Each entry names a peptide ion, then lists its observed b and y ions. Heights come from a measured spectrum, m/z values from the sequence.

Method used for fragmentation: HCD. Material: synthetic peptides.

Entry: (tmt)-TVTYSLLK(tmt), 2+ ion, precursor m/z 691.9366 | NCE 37
Mz 331.218 Int 9999 <b1>
Mz 376.276 Int 9999 <y1>
Mz 430.286 Int 6699 <b2>
Mz 489.360 Int 5600 <y2>
Mz 531.334 Int 6201 <b3>
Mz 602.444 Int 3300 <y3>
Mz 689.476 Int 7099 <y4>
Mz 694.397 Int 4199 <b4>
Mz 781.429 Int 6201 <b5>
Mz 852.539 Int 4799 <y5>
Mz 894.513 Int 5497 <b6>
Mz 953.587 Int 7597 <y6>
Mz 1007.597 Int 4299 <b7>
Mz 1052.655 Int 4499 <y7>

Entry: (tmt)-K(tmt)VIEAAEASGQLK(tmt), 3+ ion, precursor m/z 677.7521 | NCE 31
Mz 294.218 Int 500 <b1++>
Mz 309.213 Int 200 <y3++>
Mz 343.752 Int 1400 <b2++>
Mz 376.276 Int 5400 <y1>
Mz 381.240 Int 200 <y5++>
Mz 400.294 Int 2700 <b3++>
Mz 416.758 Int 200 <y6++>
Mz 464.815 Int 4899 <b4++>
Mz 481.279 Int 100 <y7++>
Mz 489.360 Int 3701 <y2>
Mz 500.334 Int 4799 <b5++>
Mz 535.852 Int 5497 <b6++>
Mz 600.374 Int 9999 <b7++>
Mz 617.418 Int 1100 <y3>
Mz 635.892 Int 7402 <b8++>
Mz 674.440 Int 2700 <y4>
Mz 679.408 Int 2800 <b9++>
Mz 686.497 Int 200 <b2>
Mz 707.919 Int 800 <b10++>
Mz 761.472 Int 2600 <y5>
Mz 771.948 Int 1400 <b11++>
Mz 799.581 Int 100 <b3>
Mz 828.490 Int 600 <b12++>
Mz 832.509 Int 1300 <y6>
Mz 928.623 Int 200 <b4>
Mz 961.552 Int 600 <y7>
Mz 999.660 Int 200 <b5>
Mz 1032.589 Int 300 <y8>
Mz 1070.697 Int 200 <b6>
Mz 1103.626 Int 200 <y9>
Mz 1199.740 Int 100 <b7>

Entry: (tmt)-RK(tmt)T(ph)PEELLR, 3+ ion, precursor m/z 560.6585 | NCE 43
Mz 175.119 Int 9999 <y1>
Mz 288.203 Int 800 <y2>
Mz 372.268 Int 500 <b2++>
Mz 386.271 Int 1700 <b1>
Mz 401.287 Int 1899 <y3>
Mz 469.223 Int 1300 <y7++>
Mz 530.330 Int 2099 <y4>
Mz 659.372 Int 400 <y5>
Mz 756.425 Int 7597 <y6>

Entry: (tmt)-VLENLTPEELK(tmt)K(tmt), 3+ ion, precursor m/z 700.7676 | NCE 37
Mz 329.239 Int 7099 <b1>
Mz 367.270 Int 600 <y2++>
Mz 376.276 Int 3401 <y1>
Mz 423.812 Int 3000 <y3++>
Mz 442.323 Int 3601 <b2>
Mz 488.334 Int 2300 <y4++>
Mz 552.855 Int 300 <y5++>
Mz 571.365 Int 4299 <b3>
Mz 601.381 Int 9999 <y6++>
Mz 651.905 Int 2900 <y7++>
Mz 685.408 Int 7699 <b4>
Mz 708.447 Int 1000 <y8++>
Mz 733.534 Int 1500 <y2>
Mz 765.469 Int 1800 <y9++>
Mz 798.492 Int 4799 <b5>
Mz 829.990 Int 1500 <y10++>
Mz 846.618 Int 1300 <y3>
Mz 863.014 Int 1200 <b11++>
Mz 886.532 Int 3000 <y11++>
Mz 899.540 Int 4599 <b6>
Mz 975.660 Int 1100 <y4>
Mz 1104.703 Int 700 <y5>
Mz 1125.635 Int 400 <b8>
Mz 1201.756 Int 8500 <y6>
Mz 1254.678 Int 500 <b9>
Mz 1302.803 Int 1700 <y7>
Mz 1529.930 Int 300 <y9>

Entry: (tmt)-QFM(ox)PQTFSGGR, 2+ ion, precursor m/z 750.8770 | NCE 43
Mz 175.119 Int 3000 <y1>
Mz 232.140 Int 400 <y2>
Mz 289.162 Int 1500 <y3>
Mz 358.229 Int 9999 <b1>
Mz 376.194 Int 1200 <y4>
Mz 505.297 Int 4799 <b2>
Mz 523.262 Int 1899 <y5>
Mz 624.310 Int 900 <y6>
Mz 652.333 Int 1000 <b3>
Mz 752.369 Int 300 <y7>
Mz 849.421 Int 2900 <y8>

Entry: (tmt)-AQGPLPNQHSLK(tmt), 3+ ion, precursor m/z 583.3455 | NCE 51
Mz 301.207 Int 3501 <b1>
Mz 376.276 Int 3100 <y1>
Mz 429.266 Int 4899 <b2>
Mz 486.287 Int 9999 <b3>
Mz 489.360 Int 1600 <y2>
Mz 576.392 Int 2800 <y3>
Mz 583.340 Int 1400 <b4>
Mz 696.424 Int 1999 <b5>
Mz 713.451 Int 400 <y4>
Mz 907.520 Int 300 <b7>